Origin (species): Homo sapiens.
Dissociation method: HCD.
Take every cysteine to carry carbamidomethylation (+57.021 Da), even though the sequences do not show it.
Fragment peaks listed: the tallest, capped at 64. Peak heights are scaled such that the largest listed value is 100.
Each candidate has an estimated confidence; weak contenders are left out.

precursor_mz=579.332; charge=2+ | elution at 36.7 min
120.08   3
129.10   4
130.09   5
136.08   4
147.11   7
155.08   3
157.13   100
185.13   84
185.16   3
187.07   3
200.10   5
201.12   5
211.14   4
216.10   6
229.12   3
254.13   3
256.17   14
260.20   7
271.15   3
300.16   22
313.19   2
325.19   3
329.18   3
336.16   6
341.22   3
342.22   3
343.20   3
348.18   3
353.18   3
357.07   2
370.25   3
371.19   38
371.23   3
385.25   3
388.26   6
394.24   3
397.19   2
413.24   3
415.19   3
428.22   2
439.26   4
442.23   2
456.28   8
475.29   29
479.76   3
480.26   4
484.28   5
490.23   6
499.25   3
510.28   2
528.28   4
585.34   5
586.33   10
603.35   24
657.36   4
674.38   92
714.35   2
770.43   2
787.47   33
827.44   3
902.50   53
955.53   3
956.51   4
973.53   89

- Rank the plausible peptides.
  #1 ALADIAQSQLK	99%

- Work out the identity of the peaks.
  y1-H2O = 129.10; y1-NH3 = 130.09; y1 = 147.11; a2 = 157.13; b2 = 185.13; AD internal = 187.07; AQ internal = 200.10; DI-CO internal = 201.12; QS internal = 216.10; DI internal = 229.12; b3 = 256.17; y2 = 260.20; LAD internal = 300.16; IAQ internal = 313.19; y6-NH3 2+ = 329.18; a4 = 343.20; b4-H2O = 353.18; y3-H2O = 370.25; b4 = 371.19; y3-NH3 = 371.23; y3 = 388.26; y7 2+ = 394.24; LADI internal = 413.24; AQSQ internal = 415.19; DIAQ internal = 428.22; a5 = 456.28; y4 = 475.29; b5 = 484.28; y5-H2O = 585.34; y5-NH3 = 586.33; y5 = 603.35; y6-NH3 = 657.36; y6 = 674.38; y7 = 787.47; y8 = 902.50; y9-H2O = 955.53; y9-NH3 = 956.51; y9 = 973.53

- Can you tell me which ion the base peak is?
  The peak at m/z 157.13 is the ion a2, which here means the first 2 residues (AL), charge 1+, minus CO.

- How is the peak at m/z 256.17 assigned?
  The peak at m/z 256.17 belongs to b3, i.e. the first 3 residues (ALA), charge 1+.

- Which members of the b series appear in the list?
  b2, b3, b4 and b5.